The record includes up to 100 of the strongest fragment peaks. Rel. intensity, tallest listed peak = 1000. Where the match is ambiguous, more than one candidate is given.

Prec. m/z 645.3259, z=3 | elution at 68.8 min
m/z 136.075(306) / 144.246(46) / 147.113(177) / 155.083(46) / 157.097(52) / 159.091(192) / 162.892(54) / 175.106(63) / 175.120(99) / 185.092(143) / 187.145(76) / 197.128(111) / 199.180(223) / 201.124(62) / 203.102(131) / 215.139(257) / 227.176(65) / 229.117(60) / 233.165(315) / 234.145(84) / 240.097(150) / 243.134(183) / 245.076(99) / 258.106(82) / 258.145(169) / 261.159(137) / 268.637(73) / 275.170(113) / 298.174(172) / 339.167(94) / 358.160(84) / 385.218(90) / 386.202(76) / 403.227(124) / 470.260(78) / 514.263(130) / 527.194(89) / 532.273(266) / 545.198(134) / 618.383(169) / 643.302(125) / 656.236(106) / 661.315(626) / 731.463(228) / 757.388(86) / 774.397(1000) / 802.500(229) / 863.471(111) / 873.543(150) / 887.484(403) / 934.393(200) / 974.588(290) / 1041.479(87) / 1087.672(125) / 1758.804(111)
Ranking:
#1 LFEGGWDELILEEQQK, secure
PTMs: none; Chemical formula: C88H132N20O29; Precursor mass error: +4.6 ppm; Explained intensity: 59%; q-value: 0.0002; Source protein: Troponin T isoform X4 (LOC103514096, A0A3Q0J8A6); Position in protein: 280-295; Species: Diaphorina citri
Fragment assignments: 147.113 y1 | 275.170 y2 | 403.227 y3 | 532.273 y4 | 661.315 y5 | 774.397 y6 | 887.484 y7 | 261.159 b2 | 934.393 b8 | 258.145 y2-NH3 | 385.218 y3-H2O | 386.202 y3-NH3 | 514.263 y4-H2O | 643.302 y5-H2O | 233.165 a2 | 199.180 LI-CO internal | 215.139 EL-CO internal | 227.176 LI internal | 240.097 EQ-H2O internal | 243.134 EL internal | 245.076 DE internal | 258.106 EQ internal | 358.160 DEL internal | 159.091 immonium W

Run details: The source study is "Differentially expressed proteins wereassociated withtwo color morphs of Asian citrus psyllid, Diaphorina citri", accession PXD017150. Organism(s): Diaphorina citri. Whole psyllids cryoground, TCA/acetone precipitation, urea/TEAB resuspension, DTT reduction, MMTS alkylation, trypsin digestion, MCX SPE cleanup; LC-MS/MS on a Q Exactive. Digestion was done with trypsin. MS used: Q Exactive.